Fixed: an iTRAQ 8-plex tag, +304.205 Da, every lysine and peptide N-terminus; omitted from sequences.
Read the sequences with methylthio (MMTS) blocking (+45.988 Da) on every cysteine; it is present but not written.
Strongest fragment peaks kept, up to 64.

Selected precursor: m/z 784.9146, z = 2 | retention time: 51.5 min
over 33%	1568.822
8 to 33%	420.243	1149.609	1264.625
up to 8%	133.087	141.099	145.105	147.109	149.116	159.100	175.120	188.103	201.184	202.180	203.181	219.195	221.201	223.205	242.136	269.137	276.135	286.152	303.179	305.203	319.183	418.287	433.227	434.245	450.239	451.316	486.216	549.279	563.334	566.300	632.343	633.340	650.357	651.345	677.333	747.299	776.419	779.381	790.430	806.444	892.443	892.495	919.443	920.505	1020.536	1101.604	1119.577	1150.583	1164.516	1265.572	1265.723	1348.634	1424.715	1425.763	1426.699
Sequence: DEQLESLFQR
Confidence: 0.99
Molecular formula: C61[13C]7H109N18[15N]O23
Precursor mass error: -0.2 ppm
Protein: Eukaryotic translation initiation factor 2 subunit 1 (EIF2S1, P05198)
Residues: 124-133
Taxon: Homo sapiens
Measured neutral mass: 1567.815 Da
Peaks accounted for: 175.120 y1 | 286.152 y2-NH3 | 303.179 y2 | 420.243 b1 | 433.227 y3-NH3 | 450.239 y3 | 549.279 b2 | 563.334 y4 | 566.300 y9-H2O^2+ | 632.343 y5-H2O | 633.340 y5-NH3 | 650.357 y5 | 677.333 b3 | 776.419 parent-NH3^2+ | 790.430 b4 | 892.495 y7 | 1020.536 y8 | 1119.577 b7 | 1149.609 y9 | 1568.822 parent

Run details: Source species: Homo sapiens. Sample details: strain: Calu-3; material: cells. The protein sample was treated with trypsin for digestion. The mass spectrometer used for acquisition was TripleTOF 5600.